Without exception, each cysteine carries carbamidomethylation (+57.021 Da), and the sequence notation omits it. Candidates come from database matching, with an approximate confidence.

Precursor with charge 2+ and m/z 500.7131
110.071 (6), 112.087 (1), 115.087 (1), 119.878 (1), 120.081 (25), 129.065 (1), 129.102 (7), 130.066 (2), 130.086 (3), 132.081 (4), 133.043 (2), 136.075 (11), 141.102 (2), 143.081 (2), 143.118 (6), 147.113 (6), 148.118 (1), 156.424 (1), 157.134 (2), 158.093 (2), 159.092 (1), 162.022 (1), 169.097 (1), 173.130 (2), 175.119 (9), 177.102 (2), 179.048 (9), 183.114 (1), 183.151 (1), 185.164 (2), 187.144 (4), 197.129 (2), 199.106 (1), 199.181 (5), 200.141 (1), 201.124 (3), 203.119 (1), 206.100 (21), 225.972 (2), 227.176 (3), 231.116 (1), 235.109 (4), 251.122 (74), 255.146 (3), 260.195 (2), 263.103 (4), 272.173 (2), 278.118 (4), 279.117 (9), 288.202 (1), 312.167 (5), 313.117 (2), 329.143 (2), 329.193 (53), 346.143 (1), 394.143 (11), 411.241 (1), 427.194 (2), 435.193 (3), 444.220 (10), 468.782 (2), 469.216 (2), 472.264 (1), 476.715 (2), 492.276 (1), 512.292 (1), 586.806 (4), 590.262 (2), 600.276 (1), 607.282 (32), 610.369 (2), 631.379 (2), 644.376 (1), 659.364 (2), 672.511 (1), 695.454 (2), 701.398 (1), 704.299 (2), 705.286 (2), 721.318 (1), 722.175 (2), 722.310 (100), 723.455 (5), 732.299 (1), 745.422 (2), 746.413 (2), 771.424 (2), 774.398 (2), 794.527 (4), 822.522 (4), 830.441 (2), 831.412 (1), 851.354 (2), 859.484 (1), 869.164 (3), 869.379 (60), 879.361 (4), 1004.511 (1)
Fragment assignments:
175.119,y_1
272.173,y_2
329.193,y_3
444.220,y_4
607.282,y_5
722.310,y_6
869.379,y_7
435.193,y_7++
279.117,b_2
394.143,b_3
158.093,y_1-NH3
255.146,y_2-NH3
312.167,y_3-NH3
427.194,y_4-NH3
590.262,y_5-NH3
704.299,y_6-H2O
705.286,y_6-NH3
251.122,a_2
235.109,internal-FD-CO
263.103,internal-FD
112.087,imm(R-NH3)
120.081,imm(F)
136.075,imm(Y)
ID: MFDYN[+0.9840]GPR
Certainty: 0.99
Mods: deamidation on N5; Chemical formula: C44H61N11O14S; Calculated mass: 999.4120 Da; Precursor mass error: -0.4 ppm; Explained intensity: 69%; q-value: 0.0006; Neutral mass: 999.412 Da; Order not fixed by the main ion series: none

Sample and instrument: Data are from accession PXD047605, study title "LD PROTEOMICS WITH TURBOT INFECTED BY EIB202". Material from Scophthalmus maximus was analysed. Sample conditions: material: liver lipid droplets; time: 48 hours post-injection; treatment: PBS injection (control). Cleavage enzyme: trypsin. Peptides were fragmented with HCD and the spectra were recorded on Q Exactive HF.